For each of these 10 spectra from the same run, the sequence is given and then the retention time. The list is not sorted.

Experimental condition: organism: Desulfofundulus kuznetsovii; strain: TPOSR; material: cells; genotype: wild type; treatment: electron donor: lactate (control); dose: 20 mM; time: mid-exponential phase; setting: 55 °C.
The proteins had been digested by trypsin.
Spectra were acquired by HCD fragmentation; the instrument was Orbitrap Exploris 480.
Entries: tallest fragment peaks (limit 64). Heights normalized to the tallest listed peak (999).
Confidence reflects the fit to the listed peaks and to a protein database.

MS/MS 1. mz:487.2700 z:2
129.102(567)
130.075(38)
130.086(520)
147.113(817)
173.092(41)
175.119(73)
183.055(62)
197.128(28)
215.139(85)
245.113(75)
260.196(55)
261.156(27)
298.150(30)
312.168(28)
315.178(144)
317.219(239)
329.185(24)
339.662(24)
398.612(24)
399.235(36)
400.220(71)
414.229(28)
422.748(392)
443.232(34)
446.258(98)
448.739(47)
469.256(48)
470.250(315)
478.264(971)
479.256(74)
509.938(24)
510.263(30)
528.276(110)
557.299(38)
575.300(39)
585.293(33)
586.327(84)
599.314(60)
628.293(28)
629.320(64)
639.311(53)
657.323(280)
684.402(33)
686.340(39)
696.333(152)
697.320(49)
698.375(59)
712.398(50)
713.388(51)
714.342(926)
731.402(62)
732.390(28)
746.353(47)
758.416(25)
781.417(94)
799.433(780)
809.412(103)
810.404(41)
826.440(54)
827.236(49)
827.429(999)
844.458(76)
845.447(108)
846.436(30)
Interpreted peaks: 147.11 y1; 260.20 y2; 446.26 y4; 845.45 y8; 329.19 b3; 400.22 b4; 528.28 b5; 585.29 b6; 714.34 b7; 827.43 b8; 129.10 y1-18; 130.09 y1-17; 557.30 y5-17; 698.38 y7-18; 510.26 b5-18; 696.33 b7-18; 697.32 b7-17; 809.41 b8-18; 810.40 b8-17; 799.43 a8; 478.26 precursor-18^2+
Best candidate: KEAAQGELK
Match confidence: 99%
RT (min): 6.7

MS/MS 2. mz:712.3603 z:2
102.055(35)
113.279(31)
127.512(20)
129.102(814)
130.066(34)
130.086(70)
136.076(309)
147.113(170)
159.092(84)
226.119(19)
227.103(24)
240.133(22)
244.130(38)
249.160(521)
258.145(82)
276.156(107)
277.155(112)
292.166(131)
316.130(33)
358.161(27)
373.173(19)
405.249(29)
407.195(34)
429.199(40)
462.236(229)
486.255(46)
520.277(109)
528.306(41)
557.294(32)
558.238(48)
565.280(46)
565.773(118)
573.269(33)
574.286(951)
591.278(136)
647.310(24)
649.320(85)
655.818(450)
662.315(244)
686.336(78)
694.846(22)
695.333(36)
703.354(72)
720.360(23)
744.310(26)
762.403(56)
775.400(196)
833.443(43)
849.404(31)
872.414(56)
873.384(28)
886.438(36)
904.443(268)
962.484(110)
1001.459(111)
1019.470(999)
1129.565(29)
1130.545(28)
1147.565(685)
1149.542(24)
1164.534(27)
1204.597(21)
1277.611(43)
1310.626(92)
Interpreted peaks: 147.11 y1; 276.16 y2; 462.24 y3; 591.28 y4; 662.32 y5; 775.40 y6; 904.44 y7; 1019.47 y8; 1147.57 y9; 574.29 y9^2+; 1310.63 y10; 655.82 y10^2+; 277.16 b2; 405.25 b3; 520.28 b4; 649.32 b5; 762.40 b6; 833.44 b7; 962.48 b8; 1277.61 b10; 129.10 y1-18; 130.09 y1-17; 258.15 y2-18; 573.27 y4-18; 886.44 y7-18; 1001.46 y8-18; 565.28 y9-18^2+; 647.31 y10-17^2+; 1130.55 b9-18; 249.16 a2; 703.35 precursor-18^2+; 244.13 int KD; 292.17 int YK; 316.13 int EW; 358.16 int DEL; 373.17 int KDE; 407.20 int YKD; 429.20 int DELA; 486.26 int KDEL; 102.06 Imm-E; 136.08 Imm-Y; 159.09 Imm-W
Best candidate: LYKDELAEWEK
Match confidence: 99%
RT (min): 21.8

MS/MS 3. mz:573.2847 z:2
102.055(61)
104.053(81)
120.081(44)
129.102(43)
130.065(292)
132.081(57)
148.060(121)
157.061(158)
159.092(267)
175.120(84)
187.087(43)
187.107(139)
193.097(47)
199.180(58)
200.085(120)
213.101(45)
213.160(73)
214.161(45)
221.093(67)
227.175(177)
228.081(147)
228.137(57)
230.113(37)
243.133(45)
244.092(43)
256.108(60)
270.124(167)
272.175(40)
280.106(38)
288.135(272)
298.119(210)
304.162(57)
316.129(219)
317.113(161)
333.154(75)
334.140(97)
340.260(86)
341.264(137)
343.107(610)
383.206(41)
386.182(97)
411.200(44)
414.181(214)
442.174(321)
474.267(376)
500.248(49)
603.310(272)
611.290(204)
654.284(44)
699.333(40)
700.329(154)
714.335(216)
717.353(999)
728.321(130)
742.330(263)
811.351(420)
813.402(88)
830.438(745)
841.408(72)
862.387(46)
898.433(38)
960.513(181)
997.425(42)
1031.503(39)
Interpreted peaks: 175.12 y1; 304.16 y2; 474.27 y4; 603.31 y5; 717.35 y6; 830.44 y7; 316.13 b2; 700.33 y6-17; 500.25 y8-17^2+; 298.12 b2-18; 411.20 b3-18; 654.28 b5-18; 102.06 a1; 288.14 a2; 243.13 int LE; 244.09 int NE; 159.09 Imm-W
Best candidate: EWINEGLER
Match confidence: 99%
RT (min): 21.3

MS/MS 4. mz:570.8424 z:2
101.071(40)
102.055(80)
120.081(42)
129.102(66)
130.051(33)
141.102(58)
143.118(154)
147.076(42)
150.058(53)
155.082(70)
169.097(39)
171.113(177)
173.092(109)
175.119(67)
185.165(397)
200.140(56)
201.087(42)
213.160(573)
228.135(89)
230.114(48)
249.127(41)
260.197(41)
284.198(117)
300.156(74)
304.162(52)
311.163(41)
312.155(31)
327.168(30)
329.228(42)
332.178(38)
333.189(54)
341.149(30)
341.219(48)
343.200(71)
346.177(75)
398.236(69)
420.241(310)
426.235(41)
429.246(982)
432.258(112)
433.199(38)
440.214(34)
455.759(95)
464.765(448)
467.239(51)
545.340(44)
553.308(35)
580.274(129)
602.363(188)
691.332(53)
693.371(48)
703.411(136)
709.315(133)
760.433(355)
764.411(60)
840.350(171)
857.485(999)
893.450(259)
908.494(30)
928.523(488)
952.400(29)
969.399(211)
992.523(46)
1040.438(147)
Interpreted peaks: 175.12 y1; 333.19 y3; 432.26 y4; 545.34 y5; 602.36 y6; 703.41 y7; 760.43 y8; 857.49 y9; 429.25 y9^2+; 928.52 y10; 464.77 y10^2+; 213.16 b2; 284.20 b3; 343.20 y7-18^2+; 420.24 y9-18^2+; 455.76 y10-18^2+; 185.17 a2; 141.10 int AP-28; 143.12 int VA-28; 155.08 int PG; 169.10 int AP; 171.11 int VA; 327.17 int APGT; 426.24 int PGTGI
Best candidate: LVAPGTGIVSAR
Match confidence: 99%
RT (min): 16.2

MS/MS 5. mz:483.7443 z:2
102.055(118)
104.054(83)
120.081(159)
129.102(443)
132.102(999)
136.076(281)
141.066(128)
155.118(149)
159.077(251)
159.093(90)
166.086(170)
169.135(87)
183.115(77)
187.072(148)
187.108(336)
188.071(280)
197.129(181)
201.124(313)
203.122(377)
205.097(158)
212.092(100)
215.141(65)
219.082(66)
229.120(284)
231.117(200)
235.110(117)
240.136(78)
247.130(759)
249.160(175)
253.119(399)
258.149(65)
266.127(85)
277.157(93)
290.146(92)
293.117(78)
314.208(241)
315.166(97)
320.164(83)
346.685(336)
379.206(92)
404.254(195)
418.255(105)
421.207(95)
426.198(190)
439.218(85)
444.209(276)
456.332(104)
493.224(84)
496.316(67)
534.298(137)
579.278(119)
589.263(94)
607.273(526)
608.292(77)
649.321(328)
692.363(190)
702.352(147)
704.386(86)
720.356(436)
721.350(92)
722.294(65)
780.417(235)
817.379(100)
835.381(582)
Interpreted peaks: 132.10 y1; 247.13 y2; 780.42 y6; 187.07 b2; 315.17 b3; 444.21 b4; 607.27 b5; 720.36 b6; 835.38 b7; 229.12 y2-18; 426.20 b4-18; 589.26 b5-18; 702.35 b6-18; 817.38 b7-18; 159.08 a2; 579.28 a5; 692.36 a6; 249.16 int YL-28; 277.16 int YL; 421.21 int KEY; 102.06 Imm-E; 136.08 Imm-Y
Best candidate: GEKEYLDL
Match confidence: 99%
RT (min): 22.0

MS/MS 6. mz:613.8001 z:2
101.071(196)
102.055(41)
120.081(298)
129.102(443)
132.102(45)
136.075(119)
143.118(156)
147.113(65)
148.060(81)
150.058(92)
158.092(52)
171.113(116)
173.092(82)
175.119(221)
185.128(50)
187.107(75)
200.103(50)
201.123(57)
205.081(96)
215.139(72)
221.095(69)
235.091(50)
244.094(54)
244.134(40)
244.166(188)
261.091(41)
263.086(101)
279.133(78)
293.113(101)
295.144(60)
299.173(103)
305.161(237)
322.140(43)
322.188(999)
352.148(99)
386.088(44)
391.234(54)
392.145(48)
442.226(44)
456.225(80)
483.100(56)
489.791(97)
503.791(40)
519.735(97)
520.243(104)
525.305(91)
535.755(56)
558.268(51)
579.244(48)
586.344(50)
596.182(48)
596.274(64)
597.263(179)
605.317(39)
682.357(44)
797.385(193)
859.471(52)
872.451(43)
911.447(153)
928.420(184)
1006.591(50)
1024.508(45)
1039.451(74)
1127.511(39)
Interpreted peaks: 147.11 y1; 244.17 y2; 391.23 y3; 682.36 y5; 797.39 y6; 928.42 y7; 1127.51 y9; 171.11 b2; 299.17 b3; 129.10 y1-18; 1039.45 y8-17; 143.12 a2; 101.07 Imm-Q; 120.08 Imm-F; 136.08 Imm-Y
Best candidate: VAQMN(+0.98)QYFPK
Match confidence: 98%
RT (min): 18.5

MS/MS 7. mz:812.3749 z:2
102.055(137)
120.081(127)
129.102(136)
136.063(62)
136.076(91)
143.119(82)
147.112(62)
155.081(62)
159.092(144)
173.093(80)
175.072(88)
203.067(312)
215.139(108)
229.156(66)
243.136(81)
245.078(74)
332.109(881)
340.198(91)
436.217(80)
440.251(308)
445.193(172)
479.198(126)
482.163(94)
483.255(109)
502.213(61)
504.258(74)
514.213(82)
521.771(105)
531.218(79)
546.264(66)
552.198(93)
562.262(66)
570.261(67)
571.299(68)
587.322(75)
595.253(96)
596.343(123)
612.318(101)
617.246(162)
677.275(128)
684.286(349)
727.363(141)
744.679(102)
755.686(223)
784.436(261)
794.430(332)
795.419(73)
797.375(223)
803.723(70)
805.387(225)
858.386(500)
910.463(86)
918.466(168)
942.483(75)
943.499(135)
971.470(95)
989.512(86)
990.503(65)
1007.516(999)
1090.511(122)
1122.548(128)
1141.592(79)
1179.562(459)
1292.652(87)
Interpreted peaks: 340.20 y3; 570.26 y5; 684.29 y6; 797.38 y7; 910.46 y8; 1007.52 y9; 504.26 y9^2+; 1122.55 y10; 1179.56 y11; 1292.65 y12; 203.07 b2; 332.11 b3; 445.19 b4; 502.21 b5; 617.25 b6; 989.51 y9-18; 990.50 y9-17; 175.07 a2; 215.14 int EL-28; 243.14 int EL; 245.08 int DE; 482.16 int NDDH; 102.06 Imm-E
Best candidate: SDELGDPLINDDHIA
Match confidence: 90%
RT (min): 28.9

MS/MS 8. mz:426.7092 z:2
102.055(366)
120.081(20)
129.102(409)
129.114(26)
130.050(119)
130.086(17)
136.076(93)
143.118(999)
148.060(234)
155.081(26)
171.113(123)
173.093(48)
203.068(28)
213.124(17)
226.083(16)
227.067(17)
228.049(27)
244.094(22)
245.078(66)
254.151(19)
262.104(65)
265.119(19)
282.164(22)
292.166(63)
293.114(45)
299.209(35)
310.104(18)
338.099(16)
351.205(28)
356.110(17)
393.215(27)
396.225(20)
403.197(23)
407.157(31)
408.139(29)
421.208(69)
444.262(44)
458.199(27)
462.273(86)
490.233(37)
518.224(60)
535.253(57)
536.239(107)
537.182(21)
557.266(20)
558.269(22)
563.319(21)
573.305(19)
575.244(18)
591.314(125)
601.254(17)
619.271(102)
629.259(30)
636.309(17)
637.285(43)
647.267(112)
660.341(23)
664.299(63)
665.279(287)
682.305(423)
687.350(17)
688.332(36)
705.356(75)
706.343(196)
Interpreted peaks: 148.06 y1; 262.10 y2; 682.31 y5; 171.11 b2; 299.21 b3; 462.27 b4; 591.31 b5; 705.36 b6; 130.05 y1-18; 244.09 y2-18; 245.08 y2-17; 537.18 y4-17; 664.30 y5-18; 665.28 y5-17; 444.26 b4-18; 573.31 b5-18; 687.35 b6-18; 688.33 b6-17; 143.12 a2; 563.32 a5; 265.12 int YE-28; 292.17 int KY; 293.11 int YE; 403.20 int KYE-18; 407.16 int YEN; 421.21 int KYE; 535.25 int KYEN; 102.06 Imm-E; 136.08 Imm-Y
Best candidate: GIKYENE
Match confidence: 95%
RT (min): 7.4

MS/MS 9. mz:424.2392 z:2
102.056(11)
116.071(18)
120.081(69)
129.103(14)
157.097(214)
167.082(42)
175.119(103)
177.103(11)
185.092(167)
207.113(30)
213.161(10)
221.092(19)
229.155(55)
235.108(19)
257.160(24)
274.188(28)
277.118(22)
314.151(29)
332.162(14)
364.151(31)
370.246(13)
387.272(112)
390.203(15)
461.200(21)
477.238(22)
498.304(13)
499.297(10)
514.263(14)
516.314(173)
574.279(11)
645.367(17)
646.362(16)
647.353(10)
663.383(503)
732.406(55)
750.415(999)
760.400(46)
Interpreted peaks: 175.12 y1; 274.19 y2; 387.27 y3; 516.31 y4; 663.38 y5; 750.42 y6; 185.09 b2; 332.16 b3; 461.20 b4; 257.16 y2-17; 370.25 y3-17; 498.30 y4-18; 645.37 y5-18; 646.36 y5-17; 732.41 y6-18; 167.08 b2-18; 314.15 b3-18; 157.10 a2; 207.11 int SF-28; 213.16 int LV; 235.11 int SF; 277.12 int FE; 364.15 int SFE; 390.20 int FEL; 477.24 int SFEL; 102.06 Imm-E; 120.08 Imm-F
Best candidate: PSFELVR
Match confidence: 99%
RT (min): 21.2

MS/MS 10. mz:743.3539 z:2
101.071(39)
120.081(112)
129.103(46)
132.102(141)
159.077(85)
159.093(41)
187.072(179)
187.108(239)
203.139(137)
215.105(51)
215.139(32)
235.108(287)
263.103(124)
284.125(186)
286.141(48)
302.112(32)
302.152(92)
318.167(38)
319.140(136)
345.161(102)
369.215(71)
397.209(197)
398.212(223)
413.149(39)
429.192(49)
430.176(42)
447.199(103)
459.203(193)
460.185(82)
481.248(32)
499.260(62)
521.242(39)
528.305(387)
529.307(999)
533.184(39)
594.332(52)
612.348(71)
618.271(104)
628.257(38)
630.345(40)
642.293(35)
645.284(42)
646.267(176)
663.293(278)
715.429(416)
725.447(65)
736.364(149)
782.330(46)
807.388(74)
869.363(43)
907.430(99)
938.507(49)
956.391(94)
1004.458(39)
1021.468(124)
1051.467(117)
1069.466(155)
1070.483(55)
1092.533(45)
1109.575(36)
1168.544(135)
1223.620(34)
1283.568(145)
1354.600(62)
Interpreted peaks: 132.10 y1; 203.14 y2; 318.17 y3; 938.51 y9; 1109.58 y11; 1223.62 y12; 263.10 b2; 782.33 b7; 869.36 b8; 956.39 b9; 1069.47 b10; 1168.54 b11; 1283.57 b12; 642.29 b12^2+; 1354.60 b13; 1092.53 y11-17; 1051.47 b10-18; 235.11 a2; 286.14 int VDA; 319.14 int FNG; 120.08 Imm-F
Best candidate: DFNGNPHSSIVDAL
Match confidence: 99%
RT (min): 29.3